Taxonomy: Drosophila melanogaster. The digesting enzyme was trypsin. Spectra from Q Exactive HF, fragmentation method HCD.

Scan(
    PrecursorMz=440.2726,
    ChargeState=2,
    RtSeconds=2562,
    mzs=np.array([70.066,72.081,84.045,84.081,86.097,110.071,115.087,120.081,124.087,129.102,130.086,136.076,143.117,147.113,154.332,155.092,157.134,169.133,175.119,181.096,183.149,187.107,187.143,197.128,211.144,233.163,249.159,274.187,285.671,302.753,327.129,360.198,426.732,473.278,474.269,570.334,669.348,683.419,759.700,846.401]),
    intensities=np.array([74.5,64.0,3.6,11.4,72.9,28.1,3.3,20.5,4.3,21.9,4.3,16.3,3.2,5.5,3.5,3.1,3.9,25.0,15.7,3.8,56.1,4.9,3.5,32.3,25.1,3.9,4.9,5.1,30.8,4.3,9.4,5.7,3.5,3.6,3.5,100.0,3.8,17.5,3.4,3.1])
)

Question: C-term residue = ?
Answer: Arginine, R.

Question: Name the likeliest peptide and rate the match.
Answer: VPLPINAR (confidence 0.98)

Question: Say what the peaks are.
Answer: Imm-P = 70.066, Imm-V = 72.081, Imm-L/I = 86.097, a2 = 169.133, y1 = 175.119, internal PL-CO = 183.149, b2 = 197.128, internal PL = 211.144, y5 2+ = 285.671, y3 = 360.198, y4 = 473.278, y5 = 570.334, y6 = 683.419

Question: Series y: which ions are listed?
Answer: y1, y3, y4, y5 and y6.

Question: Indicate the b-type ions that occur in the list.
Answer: b2.

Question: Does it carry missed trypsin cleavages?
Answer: It has none.

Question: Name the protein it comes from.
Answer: FAD-dependent oxidoreductase domain-containing protein 1 homolog (l(2)37Bb, Q9VJ10), residues 344 to 351.